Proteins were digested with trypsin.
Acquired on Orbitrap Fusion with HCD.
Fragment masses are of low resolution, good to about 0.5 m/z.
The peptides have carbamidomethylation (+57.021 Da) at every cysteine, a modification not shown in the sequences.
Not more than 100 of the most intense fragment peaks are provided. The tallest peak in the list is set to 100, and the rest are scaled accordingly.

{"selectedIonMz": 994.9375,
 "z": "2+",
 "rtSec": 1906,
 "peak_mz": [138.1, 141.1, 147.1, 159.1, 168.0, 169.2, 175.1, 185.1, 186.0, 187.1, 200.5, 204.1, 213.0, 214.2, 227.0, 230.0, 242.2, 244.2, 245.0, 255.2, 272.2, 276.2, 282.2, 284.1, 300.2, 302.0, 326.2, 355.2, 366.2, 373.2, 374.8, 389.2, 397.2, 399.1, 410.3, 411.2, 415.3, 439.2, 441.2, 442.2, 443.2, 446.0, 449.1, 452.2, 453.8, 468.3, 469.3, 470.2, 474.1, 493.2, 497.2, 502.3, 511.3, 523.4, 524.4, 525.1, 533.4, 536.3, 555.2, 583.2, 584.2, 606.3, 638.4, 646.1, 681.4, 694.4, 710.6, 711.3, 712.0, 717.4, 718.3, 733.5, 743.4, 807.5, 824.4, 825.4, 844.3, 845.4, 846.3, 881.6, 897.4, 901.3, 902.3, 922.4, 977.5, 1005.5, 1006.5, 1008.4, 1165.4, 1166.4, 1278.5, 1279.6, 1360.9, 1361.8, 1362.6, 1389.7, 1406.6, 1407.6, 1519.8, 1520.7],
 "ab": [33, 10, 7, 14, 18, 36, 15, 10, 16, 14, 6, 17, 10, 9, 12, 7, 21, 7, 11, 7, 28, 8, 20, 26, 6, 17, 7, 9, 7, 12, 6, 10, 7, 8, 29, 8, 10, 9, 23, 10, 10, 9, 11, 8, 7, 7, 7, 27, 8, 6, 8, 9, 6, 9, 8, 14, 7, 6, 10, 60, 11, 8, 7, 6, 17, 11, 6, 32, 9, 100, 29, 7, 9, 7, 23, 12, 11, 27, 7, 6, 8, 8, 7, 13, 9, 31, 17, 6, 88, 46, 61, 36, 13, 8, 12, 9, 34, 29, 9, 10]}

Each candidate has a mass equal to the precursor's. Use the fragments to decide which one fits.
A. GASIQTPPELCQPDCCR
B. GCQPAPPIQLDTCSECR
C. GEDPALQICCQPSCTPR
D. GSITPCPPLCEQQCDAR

Best fit: C
Matched b and y ions stand at 2 for A, 4 for B, 20 for C and 3 for D.

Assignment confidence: 0.99
Labelled peaks:
717.4: y(6)
1165.4: y(9)
1278.5: y(10)
583.2: b(6)
1166.4: y(9) iso1
169.2: b(2)-H2O
1279.6: y(10) iso1
1406.6: y(11)
711.3: b(7)
1005.5: y(8)
1407.6: y(11) iso1
718.3: y(6) iso1
272.2: y(2)
470.2: b(5)
845.4: y(7)
284.1: b(3)-H2O
824.4: b(8)
1006.5: y(8) iso1
302.0: b(3)
175.1: y(1)
159.1: a(2)
373.2: y(3)
825.4: b(8) iso1
584.2: b(6) iso1
694.4: b(7)-NH3
555.2: a(6)
355.2: y(3)-H2O
452.2: b(5)-H2O
399.1: b(4)
533.4: y(4)
846.3: y(7) iso1
807.5: b(8)-NH3
255.2: y(2)-NH3